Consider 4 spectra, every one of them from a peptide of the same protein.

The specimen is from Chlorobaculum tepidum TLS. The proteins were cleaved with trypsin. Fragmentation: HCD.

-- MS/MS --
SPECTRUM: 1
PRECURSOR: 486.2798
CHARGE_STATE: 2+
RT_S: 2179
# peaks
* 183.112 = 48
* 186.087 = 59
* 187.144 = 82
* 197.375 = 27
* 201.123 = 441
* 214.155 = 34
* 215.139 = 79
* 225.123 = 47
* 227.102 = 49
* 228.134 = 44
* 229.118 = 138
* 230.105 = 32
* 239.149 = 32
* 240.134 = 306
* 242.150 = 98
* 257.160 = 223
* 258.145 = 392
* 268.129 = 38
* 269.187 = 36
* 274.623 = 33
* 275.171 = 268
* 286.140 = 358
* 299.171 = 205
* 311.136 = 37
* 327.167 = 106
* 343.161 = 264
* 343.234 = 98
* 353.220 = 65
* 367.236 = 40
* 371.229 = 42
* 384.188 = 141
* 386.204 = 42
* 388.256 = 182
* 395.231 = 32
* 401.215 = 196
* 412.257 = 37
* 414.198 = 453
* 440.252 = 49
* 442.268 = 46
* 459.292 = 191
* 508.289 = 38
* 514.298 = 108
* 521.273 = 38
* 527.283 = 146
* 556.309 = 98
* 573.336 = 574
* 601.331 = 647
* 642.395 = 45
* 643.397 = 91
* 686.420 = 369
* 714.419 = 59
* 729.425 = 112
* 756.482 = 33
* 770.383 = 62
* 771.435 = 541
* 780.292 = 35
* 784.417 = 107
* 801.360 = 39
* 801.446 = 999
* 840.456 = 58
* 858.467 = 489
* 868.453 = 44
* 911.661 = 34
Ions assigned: 183.112: b2-H2O | 201.123: b2 | 240.134: b3-H2O | 258.145: b3 | 343.234: a4 | 353.220: b4-H2O | 371.229: b4 | 384.188: y3-NH3 | 401.215: y3 | 440.252: b5-H2O | 514.298: y4 | 601.331: y5 | 714.419: y6 | 771.435: y7 | 840.456: y8-H2O | 858.467: y8
Peptide candidates:
1. LSGISLPER (very high)

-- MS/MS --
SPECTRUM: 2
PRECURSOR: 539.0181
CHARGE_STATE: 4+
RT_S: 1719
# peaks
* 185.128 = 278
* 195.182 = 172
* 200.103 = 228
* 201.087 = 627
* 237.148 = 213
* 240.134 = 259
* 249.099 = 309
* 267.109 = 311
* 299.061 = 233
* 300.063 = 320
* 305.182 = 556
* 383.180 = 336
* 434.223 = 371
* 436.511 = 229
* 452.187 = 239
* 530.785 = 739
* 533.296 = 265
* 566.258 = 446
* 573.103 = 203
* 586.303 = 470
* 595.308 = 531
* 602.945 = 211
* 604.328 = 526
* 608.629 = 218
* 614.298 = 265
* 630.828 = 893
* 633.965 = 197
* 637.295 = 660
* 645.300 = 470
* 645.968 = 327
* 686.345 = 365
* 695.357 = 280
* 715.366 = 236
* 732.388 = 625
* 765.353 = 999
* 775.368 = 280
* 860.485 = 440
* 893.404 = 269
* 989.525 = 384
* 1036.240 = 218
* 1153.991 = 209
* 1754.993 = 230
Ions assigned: 185.128: b2 | 200.103: AQ internal | 201.087: AE internal | 249.099: EH-H2O internal | 267.109: EH internal | 305.182: y3 | 383.180: b7²⁺ | 434.223: y4 | 452.187: HDAQ internal | 530.785: y10²⁺ | 533.296: y5 | 566.258: b5 | 586.303: y11-H2O²⁺ | 595.308: y11²⁺ | 604.328: y6 | 630.828: y12²⁺ | 637.295: b6 | 645.968: b18³⁺ | 686.345: y13-NH3²⁺ | 715.366: y7-NH3 | 732.388: y7 | 765.353: b7 | 775.368: b14²⁺ | 860.485: y8 | 893.404: b8 | 989.525: y9
Peptide candidates:
1. ALEHDAQQAEAEKQAVESAK (very high)

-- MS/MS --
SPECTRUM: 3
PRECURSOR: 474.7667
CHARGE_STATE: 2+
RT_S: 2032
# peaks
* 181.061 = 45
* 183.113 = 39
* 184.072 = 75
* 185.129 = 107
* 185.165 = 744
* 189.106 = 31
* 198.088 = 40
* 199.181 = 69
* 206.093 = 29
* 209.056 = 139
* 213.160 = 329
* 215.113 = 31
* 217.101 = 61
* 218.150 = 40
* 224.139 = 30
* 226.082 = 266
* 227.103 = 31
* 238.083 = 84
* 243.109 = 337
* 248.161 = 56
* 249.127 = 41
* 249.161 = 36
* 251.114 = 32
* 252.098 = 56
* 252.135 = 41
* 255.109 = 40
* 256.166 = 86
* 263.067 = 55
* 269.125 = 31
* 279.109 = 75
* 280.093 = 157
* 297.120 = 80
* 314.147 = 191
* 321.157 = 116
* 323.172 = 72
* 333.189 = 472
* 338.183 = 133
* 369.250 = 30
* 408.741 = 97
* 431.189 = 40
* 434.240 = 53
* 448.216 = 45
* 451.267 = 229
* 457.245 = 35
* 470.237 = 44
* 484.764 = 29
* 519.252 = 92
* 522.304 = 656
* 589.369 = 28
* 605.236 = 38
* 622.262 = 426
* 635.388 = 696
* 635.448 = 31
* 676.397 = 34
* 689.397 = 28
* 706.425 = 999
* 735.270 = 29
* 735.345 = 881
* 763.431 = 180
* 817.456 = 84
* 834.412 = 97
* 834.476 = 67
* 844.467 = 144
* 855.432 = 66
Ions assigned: 185.129: AL internal | 215.113: a2 | 226.082: b2-NH3 | 243.109: b2 | 256.166: ALA internal | 297.120: b3-NH3 | 314.147: b3 | 321.157: y2-NH3 | 338.183: y2 | 369.250: ALAL internal | 434.240: y3-NH3 | 451.267: y3 | 522.304: y4 | 635.388: y5 | 689.397: y6-NH3 | 706.425: y6 | 817.456: y7-NH3
Peptide candidates:
1. NQALALYR (very high)

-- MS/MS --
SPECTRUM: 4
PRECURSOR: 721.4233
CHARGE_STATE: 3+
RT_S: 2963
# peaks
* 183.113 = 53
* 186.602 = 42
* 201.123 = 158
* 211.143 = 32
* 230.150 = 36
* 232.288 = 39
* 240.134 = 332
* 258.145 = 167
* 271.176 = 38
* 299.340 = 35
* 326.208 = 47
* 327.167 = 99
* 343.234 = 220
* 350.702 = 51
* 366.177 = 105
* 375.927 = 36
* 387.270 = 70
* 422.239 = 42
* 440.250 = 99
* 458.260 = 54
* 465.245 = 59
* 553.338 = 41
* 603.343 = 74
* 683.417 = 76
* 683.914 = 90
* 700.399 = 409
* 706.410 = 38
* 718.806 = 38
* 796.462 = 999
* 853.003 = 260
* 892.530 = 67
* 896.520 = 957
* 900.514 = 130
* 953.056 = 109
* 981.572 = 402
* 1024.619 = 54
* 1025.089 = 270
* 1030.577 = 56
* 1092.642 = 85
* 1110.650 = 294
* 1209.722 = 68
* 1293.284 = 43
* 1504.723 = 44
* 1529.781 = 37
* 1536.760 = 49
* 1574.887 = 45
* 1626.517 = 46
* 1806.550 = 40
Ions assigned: 183.113: b2-H2O | 201.123: b2 | 211.143: LP internal | 230.150: a3 | 240.134: b3-H2O | 258.145: b3 | 350.702: y6²⁺ | 387.270: y3 | 440.250: b5-H2O | 458.260: b5 | 553.338: b6-H2O | 603.343: y5 | 683.417: y12²⁺ | 683.914: y12²⁺+i | 700.399: y6 | 796.462: y14²⁺ | 853.003: y15²⁺ | 896.520: y16²⁺ | 900.514: y8 | 953.056: y17²⁺ | 981.572: y18²⁺ | 1025.089: y19²⁺ | 1092.642: y10-H2O | 1110.650: y10 | 1209.722: y11 | 1574.887: y14-NH3
Peptide candidates:
1. LSGISLPERVPLSLPSELVR (very high)

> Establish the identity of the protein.
ABC-type export system, outer membrane channel protein (CT0554, Q8KEX8).

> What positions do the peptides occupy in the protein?
LSGISLPER (289-297), LSGISLPERVPLSLPSELVR (289-308), NQALALYR (390-397), ALEHDAQQAEAEKQAVESAK (413-432).

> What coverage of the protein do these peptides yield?
They cover 10% of the protein, 48 of its 500 residues.